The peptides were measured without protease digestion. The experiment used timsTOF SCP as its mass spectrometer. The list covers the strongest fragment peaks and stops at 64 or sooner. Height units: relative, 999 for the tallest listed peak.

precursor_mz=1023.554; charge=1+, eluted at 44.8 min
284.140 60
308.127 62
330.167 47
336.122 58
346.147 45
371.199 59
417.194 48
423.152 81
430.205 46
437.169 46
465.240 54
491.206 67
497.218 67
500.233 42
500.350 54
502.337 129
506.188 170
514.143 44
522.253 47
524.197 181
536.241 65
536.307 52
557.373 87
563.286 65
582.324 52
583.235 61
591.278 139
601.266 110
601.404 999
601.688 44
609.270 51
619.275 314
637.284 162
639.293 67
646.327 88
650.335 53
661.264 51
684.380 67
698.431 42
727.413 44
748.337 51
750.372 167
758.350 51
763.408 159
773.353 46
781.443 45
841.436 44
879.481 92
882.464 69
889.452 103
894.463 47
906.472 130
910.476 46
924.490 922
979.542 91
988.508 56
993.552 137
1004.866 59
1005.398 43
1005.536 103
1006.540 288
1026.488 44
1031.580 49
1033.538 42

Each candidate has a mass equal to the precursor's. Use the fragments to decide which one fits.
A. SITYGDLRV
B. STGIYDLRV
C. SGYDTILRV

C, sequence SGYDTILRV.

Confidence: 99%
Assignments:
m/z 308.127: b3
m/z 330.167: int(DTI)
m/z 336.122: int(GYD)
m/z 423.152: b4
m/z 437.169: int(GYDT)
m/z 500.350: y4
m/z 506.188: b5-H2O
m/z 524.197: b5
m/z 601.404: y5
m/z 619.275: b6-H2O
m/z 637.284: b6
m/z 698.431: y6-H2O
m/z 750.372: b7
m/z 879.481: y7
m/z 889.452: b8-NH3
m/z 906.472: b8
m/z 1005.536: prec-H2O
m/z 1006.540: prec-NH3